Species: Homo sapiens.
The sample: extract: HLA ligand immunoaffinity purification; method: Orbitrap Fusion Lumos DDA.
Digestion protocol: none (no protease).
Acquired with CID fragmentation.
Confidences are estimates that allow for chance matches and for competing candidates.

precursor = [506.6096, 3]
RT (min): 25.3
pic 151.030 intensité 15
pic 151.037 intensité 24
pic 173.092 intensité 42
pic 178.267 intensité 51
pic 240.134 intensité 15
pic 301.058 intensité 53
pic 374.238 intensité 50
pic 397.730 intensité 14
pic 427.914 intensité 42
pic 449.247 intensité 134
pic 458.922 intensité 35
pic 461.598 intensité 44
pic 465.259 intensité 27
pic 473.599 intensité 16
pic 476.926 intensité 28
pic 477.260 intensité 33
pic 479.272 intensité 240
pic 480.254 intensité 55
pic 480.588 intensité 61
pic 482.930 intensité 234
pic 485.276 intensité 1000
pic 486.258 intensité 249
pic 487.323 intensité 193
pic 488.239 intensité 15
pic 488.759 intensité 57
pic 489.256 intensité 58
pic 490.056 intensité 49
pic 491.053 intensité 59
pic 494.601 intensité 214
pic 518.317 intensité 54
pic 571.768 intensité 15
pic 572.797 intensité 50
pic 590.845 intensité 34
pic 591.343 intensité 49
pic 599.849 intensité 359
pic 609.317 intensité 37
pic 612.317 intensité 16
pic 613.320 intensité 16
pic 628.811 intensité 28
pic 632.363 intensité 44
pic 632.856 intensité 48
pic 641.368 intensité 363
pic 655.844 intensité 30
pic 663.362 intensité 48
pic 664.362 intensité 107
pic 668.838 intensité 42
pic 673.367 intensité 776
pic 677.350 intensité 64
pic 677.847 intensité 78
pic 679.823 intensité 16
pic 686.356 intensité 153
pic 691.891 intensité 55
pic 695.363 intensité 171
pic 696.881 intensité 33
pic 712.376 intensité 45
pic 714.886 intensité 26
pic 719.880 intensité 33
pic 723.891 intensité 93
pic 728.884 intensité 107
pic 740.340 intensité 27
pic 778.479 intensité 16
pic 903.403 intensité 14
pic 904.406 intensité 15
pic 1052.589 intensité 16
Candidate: ATM[+15.9949]YTRYKIVQK
Conf.: secure
Mass error: -0.1 ppm | Source protein: DNA damage-regulated autophagy modulator protein 1 (DRAM1, Q8N682) | Protein positions: 69-80 | Taxon: Homo sapiens | Measured neutral mass: 1516.807 Da
Ions assigned: y3 +VQK = 374.238; y4 +I = 487.323; y6 +YK = 778.479; y8²⁺ +TR = 518.317; y9²⁺ +Y = 599.849; y10²⁺ +M[+15.9949] = 673.367; y10³⁺ = 449.247; y11²⁺ +T = 723.891; y11³⁺ = 482.930; b2 +AT = 173.092; b6 = 740.340; b7 +Y = 903.403; b9²⁺ +KI = 572.797; b11²⁺ +VQ = 686.356; y9-H2O²⁺ = 590.845; y10-CH4SO²⁺ = 641.368; y10-H2O²⁺ = 664.362; y11-CH4SO²⁺ = 691.891; y11-H2O²⁺ = 714.886; b10-H2O²⁺ = 613.320; b11-H2O²⁺ = 677.350; b11-NH3²⁺ = 677.847; parent-CH4SO³⁺ = 485.276; y9-H2O²⁺ isotope = 591.343; b7 isotope = 904.406